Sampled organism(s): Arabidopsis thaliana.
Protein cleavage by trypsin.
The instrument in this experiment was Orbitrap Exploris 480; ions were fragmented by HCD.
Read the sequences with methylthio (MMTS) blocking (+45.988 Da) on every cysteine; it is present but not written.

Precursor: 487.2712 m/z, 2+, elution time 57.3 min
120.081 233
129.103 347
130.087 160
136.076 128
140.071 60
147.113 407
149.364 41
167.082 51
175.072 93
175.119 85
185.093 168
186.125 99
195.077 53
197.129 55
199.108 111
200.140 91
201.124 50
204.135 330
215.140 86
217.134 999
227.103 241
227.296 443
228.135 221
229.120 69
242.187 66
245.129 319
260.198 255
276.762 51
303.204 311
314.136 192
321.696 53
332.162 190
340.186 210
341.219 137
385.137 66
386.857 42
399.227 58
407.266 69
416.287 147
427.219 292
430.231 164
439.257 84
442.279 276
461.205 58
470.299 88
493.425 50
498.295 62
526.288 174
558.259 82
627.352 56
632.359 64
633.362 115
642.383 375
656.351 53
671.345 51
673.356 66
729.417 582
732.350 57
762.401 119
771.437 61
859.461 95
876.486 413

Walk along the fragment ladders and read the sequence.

The precursor is at m/z 487.2712, its charge is 2+, and its neutral mass is 972.528 Da.

y series, reading in from the C-terminus, initial value water plus a proton (19.018):
y1 147.113: +128.095 = K
y2 204.135: +57.022 = G
y3 303.204: +99.069 = V
y4 416.287: +113.083 = L/I
y6 642.383: +226.096 = perhaps E + P (order unknown)
y7 729.417: +87.034 = S
y8 876.486: +147.069 = F
From the last y ion up to MH+: 97.05 = P

From the N-terminus, the b series, with one proton (1.007) as its origin:
b2 245.129: +244.122 = perhaps F + P, or L/I + M (order unknown)
b3 332.162: +87.033 = S
b5 558.259: +226.097 = perhaps E + P (order unknown)
b6 671.345: +113.086 = L/I
From the last b ion to the whole peptide (MH+ - H2O): 284.18 = perhaps K + R, or Q + R (order unknown)

Combined: PFS[226.097]LVGK. These steps give only the mass of each gap. L = Leu or Ile.

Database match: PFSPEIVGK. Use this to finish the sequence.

- PE: calculated 226.095, observed 226.097
Whole peptide: calculated 972.528 Da, measured 972.528.

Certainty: near certain, 99%
Fragment matches: 120.081 = imm(F); 129.103 = y(1)-H2O; 130.087 = y(1)-NH3; 147.113 = y(1); 167.082 = SP-H2O internal; 185.093 = SP internal; 186.125 = y(2)-H2O; 199.108 = PE-CO internal; 204.135 = y(2); 217.134 = a(2); 227.103 = PE internal; 245.129 = b(2); 303.204 = y(3); 314.136 = SPE internal; 321.696 = y(6) 2+; 332.162 = b(3); 340.186 = PEI internal; 399.227 = EIVG internal; 416.287 = y(4); 427.219 = SPEI internal; 430.231 = y(8)-NH3 2+; 439.257 = PEIV internal; 461.205 = FSPE internal; 558.259 = b(5); 642.383 = y(6); 671.345 = b(6); 729.417 = y(7); 859.461 = y(8)-NH3; 876.486 = y(8)